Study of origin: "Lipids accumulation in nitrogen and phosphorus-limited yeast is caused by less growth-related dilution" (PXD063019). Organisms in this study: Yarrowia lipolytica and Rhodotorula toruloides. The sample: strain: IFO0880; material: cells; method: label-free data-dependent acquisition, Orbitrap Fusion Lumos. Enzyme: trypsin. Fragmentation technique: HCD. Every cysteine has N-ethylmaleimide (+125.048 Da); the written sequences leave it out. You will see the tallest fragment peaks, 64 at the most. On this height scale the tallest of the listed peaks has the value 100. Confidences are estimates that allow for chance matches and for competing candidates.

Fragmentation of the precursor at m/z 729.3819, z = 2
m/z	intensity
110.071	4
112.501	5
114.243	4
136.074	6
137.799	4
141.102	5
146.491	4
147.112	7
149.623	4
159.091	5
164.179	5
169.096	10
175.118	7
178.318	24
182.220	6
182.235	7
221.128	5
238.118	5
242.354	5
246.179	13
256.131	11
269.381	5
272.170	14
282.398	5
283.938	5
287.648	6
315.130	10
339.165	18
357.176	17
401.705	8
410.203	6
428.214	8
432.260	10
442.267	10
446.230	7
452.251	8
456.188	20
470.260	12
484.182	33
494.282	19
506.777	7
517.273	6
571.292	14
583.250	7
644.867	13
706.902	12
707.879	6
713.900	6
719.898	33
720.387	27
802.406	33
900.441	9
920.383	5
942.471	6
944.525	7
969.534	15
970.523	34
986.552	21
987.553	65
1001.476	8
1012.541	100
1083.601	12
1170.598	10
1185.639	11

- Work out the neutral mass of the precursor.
  The calculation (m/z − 1.00728) × 2 returns 1456.749 Da.

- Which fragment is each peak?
  175.118 → y1
517.273 → y5
802.406 → y8
401.705 → y8++
506.777 → y10++
1083.601 → y11
1170.598 → y12
446.230 → b5
1012.541 → b11
357.176 → b4-H2O
428.214 → b5-H2O
720.387 → precursor-H2O++
238.118 → internal SAP-H2O
256.131 → internal SAP

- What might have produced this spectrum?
  SSLSAPLPSTAPSSR
Match confidence: 0.99
Lower-ranked matches: none

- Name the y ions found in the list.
  y1, y5, y8, y10, y11 and y12.

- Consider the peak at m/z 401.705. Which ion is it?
  m/z 401.705 corresponds to y8++, i.e. the last 8 residues (PSTAPSSR), charge 2+.

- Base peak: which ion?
  m/z 1012.541: b11, the first 11 residues (SSLSAPLPSTA), charge 1+.